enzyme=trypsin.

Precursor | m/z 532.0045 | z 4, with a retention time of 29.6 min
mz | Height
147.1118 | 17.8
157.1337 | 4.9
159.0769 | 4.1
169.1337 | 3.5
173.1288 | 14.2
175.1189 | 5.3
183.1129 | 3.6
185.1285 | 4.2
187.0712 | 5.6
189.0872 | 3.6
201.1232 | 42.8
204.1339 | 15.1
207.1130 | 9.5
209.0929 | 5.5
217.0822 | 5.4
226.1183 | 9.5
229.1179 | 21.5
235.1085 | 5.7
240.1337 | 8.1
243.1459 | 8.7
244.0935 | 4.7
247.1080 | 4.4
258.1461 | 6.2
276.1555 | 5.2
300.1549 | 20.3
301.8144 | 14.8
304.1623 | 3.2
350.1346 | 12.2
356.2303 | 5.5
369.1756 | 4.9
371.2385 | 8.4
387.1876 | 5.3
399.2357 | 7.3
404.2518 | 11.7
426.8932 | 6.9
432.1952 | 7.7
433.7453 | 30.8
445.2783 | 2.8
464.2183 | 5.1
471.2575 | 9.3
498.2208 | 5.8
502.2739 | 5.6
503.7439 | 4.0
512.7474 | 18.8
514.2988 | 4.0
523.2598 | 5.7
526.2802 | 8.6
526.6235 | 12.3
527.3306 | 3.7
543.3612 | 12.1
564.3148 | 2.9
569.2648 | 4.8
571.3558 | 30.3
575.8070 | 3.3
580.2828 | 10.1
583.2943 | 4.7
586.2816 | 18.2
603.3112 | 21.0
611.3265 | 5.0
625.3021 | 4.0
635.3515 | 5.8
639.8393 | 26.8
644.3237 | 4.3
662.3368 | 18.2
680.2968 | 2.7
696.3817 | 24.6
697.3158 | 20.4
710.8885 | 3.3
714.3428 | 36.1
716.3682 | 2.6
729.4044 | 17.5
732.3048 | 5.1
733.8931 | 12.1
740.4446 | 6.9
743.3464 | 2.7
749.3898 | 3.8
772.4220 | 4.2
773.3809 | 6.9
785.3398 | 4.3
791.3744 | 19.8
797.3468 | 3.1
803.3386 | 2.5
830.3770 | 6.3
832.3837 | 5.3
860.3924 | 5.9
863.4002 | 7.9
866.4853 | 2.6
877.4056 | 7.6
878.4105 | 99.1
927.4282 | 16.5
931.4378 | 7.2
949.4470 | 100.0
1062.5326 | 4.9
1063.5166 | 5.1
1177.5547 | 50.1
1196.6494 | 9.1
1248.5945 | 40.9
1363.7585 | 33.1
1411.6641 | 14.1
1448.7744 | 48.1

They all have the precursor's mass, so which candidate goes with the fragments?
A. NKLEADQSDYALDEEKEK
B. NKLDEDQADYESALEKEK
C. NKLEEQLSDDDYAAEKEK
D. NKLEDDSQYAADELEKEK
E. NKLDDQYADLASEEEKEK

NKLDDQYADLASEEEKEK, listed as E.

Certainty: near certain
Explained peaks:
y1	147.1118
int(LA-CO)	157.1337
int(AS)	159.0769
int(LA)	185.1285
int(AD)	187.0712
int(SE-CO)	189.0872
int(LD-CO)	201.1232
int(YA-CO)	207.1130
int(SE)	217.0822
b2-NH3	226.1183
int(LD)	229.1179
int(YA)	235.1085
b2	243.1459
int(DQ)	244.0935
y2-H2O	258.1461
y2	276.1555
int(ADL)	300.1549
int(YAD)	350.1346
b3	356.2303
y6-H2O^2+	387.1876
y3	404.2518
b4	471.2575
y9-NH3^2+	523.2598
b5-NH3	569.2648
y10-H2O^2+	580.2828
b5	586.2816
y5-H2O	644.3237
y5	662.3368
b6-NH3	697.3158
b6	714.3428
y6	791.3744
b7	877.4056
y7	878.4105
y8-H2O	931.4378
y8	949.4470
y9	1062.5326
y10	1177.5547
y11	1248.5945
y12	1411.6641
Probable co-eluting peptide: RTLTVPPSYGYGQR (3+, m/z 532.28): y1 175.1189, b3 371.2385, b5 571.3558, y6 743.3464, y7 830.3770, y8 927.4282